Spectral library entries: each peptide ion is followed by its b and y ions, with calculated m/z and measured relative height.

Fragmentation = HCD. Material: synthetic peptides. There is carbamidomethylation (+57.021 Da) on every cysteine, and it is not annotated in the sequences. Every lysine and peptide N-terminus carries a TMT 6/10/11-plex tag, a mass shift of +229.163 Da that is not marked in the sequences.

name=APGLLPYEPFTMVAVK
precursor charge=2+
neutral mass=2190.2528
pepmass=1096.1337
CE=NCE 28
m/z (Th)|height|annotation
301.207|53|b1
376.276|22|y1
455.282|4|b3
475.344|12|y2
546.381|17|y3
568.366|31|b4
645.450|7|y4
681.450|100|b5
755.912|9|y11++
776.490|3|y5
778.502|1|b6
812.455|6|y12++
877.538|4|y6
941.566|5|b7
946.034|70|y15++
1070.608|26|b8
1121.659|34|y8
1250.702|5|y9
1314.729|2|b10
1413.765|2|y10
1510.818|54|y11
1546.818|2|b12
1645.886|2|b13
1716.923|2|b14
1815.992|3|b15
1891.060|6|y15
$$$$

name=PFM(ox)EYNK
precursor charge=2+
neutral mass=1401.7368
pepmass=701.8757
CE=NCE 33
m/z (Th)|height|annotation
327.223|10|b1
376.276|69|y1
474.291|94|b2
490.319|59|y2
621.327|21|b3
653.382|100|y3
750.369|38|b4
782.425|53|y4
913.433|9|b5
929.460|15|y5
1027.476|13|b6
1076.528|10|y6
$$$$

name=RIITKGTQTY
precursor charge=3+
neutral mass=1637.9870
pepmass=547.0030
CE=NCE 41
m/z (Th)|height|annotation
182.081|100|y1
193.639|28|b1++
283.129|43|y2
306.723|3|b3++
357.247|5|b4++
386.271|49|b1
499.355|10|b2
535.876|20|b5++
564.387|29|b6++
612.439|12|b3
614.911|71|b7++
678.940|42|b8++
713.487|24|b4
729.464|4|b9++
926.514|6|y6
$$$$

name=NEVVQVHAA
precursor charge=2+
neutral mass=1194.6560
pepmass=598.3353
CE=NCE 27
m/z (Th)|height|annotation
298.151|32|y3
397.219|5|y4
473.256|3|b2
518.293|100|b7++
525.278|2|y5
553.811|74|b8++
572.324|7|b3
671.393|8|b4
799.451|23|b5
898.520|40|b6
$$$$

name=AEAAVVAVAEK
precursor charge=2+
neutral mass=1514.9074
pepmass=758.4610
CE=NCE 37
m/z (Th)|height|annotation
301.207|49|b1
376.276|100|y1
430.250|46|b2
501.287|39|b3
505.318|24|y2
572.324|81|b4
576.355|41|y3
671.393|64|b5
675.424|27|y4
746.461|32|y5
770.461|36|b6
841.498|36|b7
845.529|22|y6
940.567|17|b8
944.598|8|y7
1011.604|5|b9
1140.646|6|b10
$$$$

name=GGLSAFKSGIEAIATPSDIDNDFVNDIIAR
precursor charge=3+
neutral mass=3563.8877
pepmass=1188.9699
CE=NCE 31
m/z (Th)|height|annotation
175.119|8|y1
472.324|13|y4
560.350|5|b7++
603.866|5|b8++
632.377|3|b9++
688.919|13|b10++
701.394|5|y6
753.440|32|b11++
788.959|53|b12++
800.462|5|y7
845.501|71|b13++
852.415|18|y15++
881.019|74|b14++
902.939|5|y16++
931.543|100|b15++
947.531|18|y8
1023.585|5|b17++
1062.558|5|y9
1081.099|21|b18++
1137.641|5|b19++
1176.601|16|y10
1195.154|11|b20++
1291.628|8|y11
1309.689|11|b22++
1383.224|3|b23++
1404.712|11|y12
1519.739|3|y13
1547.293|5|b26++
1576.910|5|b12
1606.771|3|y14
1689.994|3|b13
1703.823|29|y15
1804.871|8|y16
1862.079|3|b15
1875.908|5|y17
$$$$

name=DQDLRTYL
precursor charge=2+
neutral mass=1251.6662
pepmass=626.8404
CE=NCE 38
m/z (Th)|height|annotation
132.102|2|y1
295.165|7|y2
345.197|17|b1
396.213|1|y3
429.238|15|b5++
473.256|8|b2
479.761|4|b6++
552.314|22|y4
561.293|6|b7++
588.283|100|b3
665.398|72|y5
701.367|9|b4
780.425|2|y6
908.484|10|y7
$$$$

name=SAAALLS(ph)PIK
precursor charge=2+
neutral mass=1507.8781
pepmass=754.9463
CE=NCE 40
m/z (Th)|height|annotation
317.202|35|b1
376.276|100|y1
388.239|31|b2
459.276|52|b3
489.360|12|y2
530.314|81|b4
586.413|55|y3
643.398|61|b5
756.482|14|b6
$$$$

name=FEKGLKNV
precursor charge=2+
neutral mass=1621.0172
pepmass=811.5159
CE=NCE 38
m/z (Th)|height|annotation
377.239|40|b1
506.281|46|b2
558.879|41|y6++
589.387|49|y3
623.400|22|y7++
695.955|100|b6++
702.471|11|y4
752.976|80|b7++
759.493|56|y5
863.539|46|b3
920.561|30|b4
1033.645|27|b5
1116.750|23|y6
1245.793|18|y7
$$$$

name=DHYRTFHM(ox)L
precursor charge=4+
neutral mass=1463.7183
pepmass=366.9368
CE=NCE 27
m/z (Th)|height|annotation
132.102|11|y1
241.632|13|b2++
267.812|3|b4+++
279.137|8|y2
301.494|2|b5+++
323.163|3|b3++
345.197|48|b1
350.517|2|b6+++
374.183|2|y8+++
396.203|68|b7+++
401.214|6|b4++
410.710|2|y6++
416.196|2|y3
445.215|8|b8+++
451.738|17|b5++
482.256|8|b2
492.242|7|y7++
525.272|100|b6++
593.801|53|b7++
$$$$